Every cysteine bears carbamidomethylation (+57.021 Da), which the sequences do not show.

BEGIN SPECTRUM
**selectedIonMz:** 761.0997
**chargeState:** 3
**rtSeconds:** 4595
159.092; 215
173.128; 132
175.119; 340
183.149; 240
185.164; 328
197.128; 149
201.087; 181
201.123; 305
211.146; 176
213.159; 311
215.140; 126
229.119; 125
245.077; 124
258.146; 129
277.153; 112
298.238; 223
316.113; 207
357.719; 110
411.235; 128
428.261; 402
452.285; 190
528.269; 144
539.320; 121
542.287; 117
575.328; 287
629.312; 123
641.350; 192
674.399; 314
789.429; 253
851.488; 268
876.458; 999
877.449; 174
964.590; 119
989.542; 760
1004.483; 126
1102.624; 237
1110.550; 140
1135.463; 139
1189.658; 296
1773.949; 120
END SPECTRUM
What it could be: {"LVAEDIPLLQSLLSDVFPGVR": 0.99}
Modified residues: none | Elemental formula: C105H173N25O31 | Monoisotopic mass: 2280.2729 Da | Mass error: +1.9 ppm | Cleavages seen: 13 of 20 | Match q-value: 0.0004 | Observed mass: 2280.277 Da | Order taken from the database: L1-V2, A3-D5, P7-L8, L9-Q10, P18-V20
What each peak is: 173.128 -> internal-SL-CO, 175.119 -> y1, 183.149 -> internal-IP-CO, 185.164 -> a2, 201.087 -> internal-AE, 201.123 -> internal-SL, 211.146 -> internal-IP, 213.159 -> b2, 229.119 -> internal-DI, 245.077 -> internal-ED, 316.113 -> internal-AED, 411.235 -> y4-NH3, 428.261 -> y4, 452.285 -> internal-PLLQ, 528.269 -> b5, 539.320 -> internal-PLLQS, 575.328 -> y5, 641.350 -> b6, 674.399 -> y6, 789.429 -> y7, 851.488 -> b8, 876.458 -> y8, 989.542 -> y9, 1102.624 -> y10, 1189.658 -> y11

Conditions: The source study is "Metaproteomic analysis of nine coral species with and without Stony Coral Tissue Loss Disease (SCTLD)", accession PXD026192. Conditions of this sample: organism: Meandrina meandrites; material: coral nubbin (tissue with skeleton). Enzymatic digestion was performed using trypsin. The instrument in this experiment was Orbitrap Fusion Lumos.